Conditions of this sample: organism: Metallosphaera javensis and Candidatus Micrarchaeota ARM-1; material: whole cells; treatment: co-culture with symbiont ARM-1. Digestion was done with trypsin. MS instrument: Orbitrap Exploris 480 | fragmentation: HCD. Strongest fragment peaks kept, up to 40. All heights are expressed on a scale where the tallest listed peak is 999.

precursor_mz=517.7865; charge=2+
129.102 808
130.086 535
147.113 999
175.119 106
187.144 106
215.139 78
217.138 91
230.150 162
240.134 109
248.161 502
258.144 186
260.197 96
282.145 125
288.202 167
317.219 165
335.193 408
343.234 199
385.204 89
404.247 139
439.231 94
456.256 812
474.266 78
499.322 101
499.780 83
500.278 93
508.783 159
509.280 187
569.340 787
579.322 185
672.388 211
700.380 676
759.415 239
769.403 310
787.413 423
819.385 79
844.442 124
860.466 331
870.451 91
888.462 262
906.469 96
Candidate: RIADLMSTK
Confidence: 99%
Elemental formula: C43H79N13O14S
Mass error: -0.5 ppm
Precursor neutral mass: 1033.558 Da
Residues whose order the peaks leave open: R1-D4
What each peak is: 129.102 y1-H2O, 130.086 y1-NH3, 147.113 y1, 230.150 y2-H2O, 248.161 y2, 335.193 y3, 385.204 b7-H2O^2+, 439.231 b4-NH3, 456.256 b4, 508.783 precursor-H2O^2+, 569.340 b5, 579.322 y5, 672.388 a6, 700.380 b6, 759.415 a7, 769.403 b7-H2O, 787.413 b7, 860.466 a8, 870.451 b8-H2O, 888.462 b8